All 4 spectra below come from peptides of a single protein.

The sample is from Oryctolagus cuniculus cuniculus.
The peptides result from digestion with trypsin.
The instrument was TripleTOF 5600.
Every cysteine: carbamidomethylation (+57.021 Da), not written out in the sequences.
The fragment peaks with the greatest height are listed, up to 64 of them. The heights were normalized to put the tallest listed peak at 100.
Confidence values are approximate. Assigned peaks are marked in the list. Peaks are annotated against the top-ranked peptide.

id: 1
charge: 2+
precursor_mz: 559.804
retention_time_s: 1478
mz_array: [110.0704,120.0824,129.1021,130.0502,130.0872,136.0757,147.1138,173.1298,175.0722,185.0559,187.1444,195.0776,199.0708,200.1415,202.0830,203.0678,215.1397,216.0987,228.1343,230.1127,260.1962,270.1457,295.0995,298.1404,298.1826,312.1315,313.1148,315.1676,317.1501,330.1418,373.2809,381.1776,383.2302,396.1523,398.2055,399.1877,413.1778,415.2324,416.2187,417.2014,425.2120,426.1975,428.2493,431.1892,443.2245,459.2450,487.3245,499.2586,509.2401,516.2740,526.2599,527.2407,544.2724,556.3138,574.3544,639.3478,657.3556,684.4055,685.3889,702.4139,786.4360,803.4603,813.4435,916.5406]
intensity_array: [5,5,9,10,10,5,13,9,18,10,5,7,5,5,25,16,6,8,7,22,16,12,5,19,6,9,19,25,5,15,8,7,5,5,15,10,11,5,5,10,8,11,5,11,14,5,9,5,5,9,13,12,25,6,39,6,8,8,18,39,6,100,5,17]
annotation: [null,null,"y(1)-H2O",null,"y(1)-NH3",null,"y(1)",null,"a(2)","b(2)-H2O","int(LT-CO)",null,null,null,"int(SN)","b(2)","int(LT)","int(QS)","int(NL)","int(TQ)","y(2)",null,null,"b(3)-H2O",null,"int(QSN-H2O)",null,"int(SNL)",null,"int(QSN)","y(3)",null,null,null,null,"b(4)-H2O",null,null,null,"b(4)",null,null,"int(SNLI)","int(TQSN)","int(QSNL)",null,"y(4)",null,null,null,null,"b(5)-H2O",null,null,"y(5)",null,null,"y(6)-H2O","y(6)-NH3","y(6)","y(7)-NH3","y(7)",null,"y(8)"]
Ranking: {"DSLTQSNLIK": 0.99}

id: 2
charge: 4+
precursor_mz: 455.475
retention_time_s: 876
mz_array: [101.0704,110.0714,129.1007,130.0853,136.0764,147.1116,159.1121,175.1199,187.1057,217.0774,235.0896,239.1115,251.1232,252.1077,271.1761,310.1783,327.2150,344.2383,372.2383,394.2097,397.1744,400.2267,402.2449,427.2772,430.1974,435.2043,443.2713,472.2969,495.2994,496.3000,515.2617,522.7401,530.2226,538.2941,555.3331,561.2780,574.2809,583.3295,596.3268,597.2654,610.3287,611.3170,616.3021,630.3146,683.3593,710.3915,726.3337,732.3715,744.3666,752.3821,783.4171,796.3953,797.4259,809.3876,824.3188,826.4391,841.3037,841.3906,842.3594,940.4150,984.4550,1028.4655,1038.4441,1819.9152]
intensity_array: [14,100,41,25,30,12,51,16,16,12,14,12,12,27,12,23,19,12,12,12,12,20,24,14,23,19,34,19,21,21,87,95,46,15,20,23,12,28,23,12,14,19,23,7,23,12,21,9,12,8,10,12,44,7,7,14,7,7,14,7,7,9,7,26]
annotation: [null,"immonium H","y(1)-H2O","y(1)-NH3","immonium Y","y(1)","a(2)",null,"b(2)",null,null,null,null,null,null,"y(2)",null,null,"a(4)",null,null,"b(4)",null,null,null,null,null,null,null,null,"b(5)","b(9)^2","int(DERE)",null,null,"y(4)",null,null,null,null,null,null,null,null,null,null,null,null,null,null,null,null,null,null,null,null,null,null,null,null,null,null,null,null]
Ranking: {"SVGRDEREDITHNYK": 0.99}

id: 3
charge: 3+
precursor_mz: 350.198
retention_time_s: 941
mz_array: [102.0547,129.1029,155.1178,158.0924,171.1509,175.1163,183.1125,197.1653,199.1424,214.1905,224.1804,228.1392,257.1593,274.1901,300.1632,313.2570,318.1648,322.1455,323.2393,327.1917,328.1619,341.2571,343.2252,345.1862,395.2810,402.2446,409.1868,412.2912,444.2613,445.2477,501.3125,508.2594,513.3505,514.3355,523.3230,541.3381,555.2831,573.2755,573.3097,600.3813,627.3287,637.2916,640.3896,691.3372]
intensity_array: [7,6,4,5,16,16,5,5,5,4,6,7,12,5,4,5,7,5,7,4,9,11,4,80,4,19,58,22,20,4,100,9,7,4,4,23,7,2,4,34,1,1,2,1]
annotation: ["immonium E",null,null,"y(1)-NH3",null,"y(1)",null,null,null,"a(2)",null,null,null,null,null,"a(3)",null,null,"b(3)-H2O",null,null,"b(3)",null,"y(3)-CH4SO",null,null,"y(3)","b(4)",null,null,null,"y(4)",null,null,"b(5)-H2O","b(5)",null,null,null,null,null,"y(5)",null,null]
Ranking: {"KLVAEVSM[+15.9949]R": 0.99}

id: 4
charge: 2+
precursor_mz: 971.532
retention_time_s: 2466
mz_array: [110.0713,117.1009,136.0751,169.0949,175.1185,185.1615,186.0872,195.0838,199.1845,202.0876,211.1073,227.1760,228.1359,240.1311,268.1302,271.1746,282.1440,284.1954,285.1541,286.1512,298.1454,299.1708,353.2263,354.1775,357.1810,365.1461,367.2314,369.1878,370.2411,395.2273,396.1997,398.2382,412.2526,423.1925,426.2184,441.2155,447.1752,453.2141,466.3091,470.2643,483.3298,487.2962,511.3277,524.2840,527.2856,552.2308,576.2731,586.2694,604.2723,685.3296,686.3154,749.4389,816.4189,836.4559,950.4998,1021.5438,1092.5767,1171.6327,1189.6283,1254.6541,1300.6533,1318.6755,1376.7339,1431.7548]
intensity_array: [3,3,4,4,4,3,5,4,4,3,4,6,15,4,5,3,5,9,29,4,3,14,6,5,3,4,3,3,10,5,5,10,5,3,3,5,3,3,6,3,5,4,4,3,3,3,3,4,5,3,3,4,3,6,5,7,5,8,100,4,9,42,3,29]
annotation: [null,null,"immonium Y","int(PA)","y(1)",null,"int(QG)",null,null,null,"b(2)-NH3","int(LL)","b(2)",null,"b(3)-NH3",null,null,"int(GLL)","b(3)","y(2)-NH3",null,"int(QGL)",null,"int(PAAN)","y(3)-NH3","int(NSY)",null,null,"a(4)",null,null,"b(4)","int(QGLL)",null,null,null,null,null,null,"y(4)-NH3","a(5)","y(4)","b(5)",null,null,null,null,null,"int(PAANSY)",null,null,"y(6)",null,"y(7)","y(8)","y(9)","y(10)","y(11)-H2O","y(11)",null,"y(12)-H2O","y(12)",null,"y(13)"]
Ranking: {"VQGLLIEPAANSYVLAQR": 0.90}

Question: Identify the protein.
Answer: Protein-glutamine gamma-glutamyltransferase 2 (TGM2, A0A5F9DES5).

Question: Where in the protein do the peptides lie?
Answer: SVGRDEREDITHNYK (582-596), DSLTQSNLIK (705-714), VQGLLIEPAANSYVLAQR (715-732), KLVAEVSMR (754-762).

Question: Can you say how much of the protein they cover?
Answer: Covered residues: 52/845 (6%).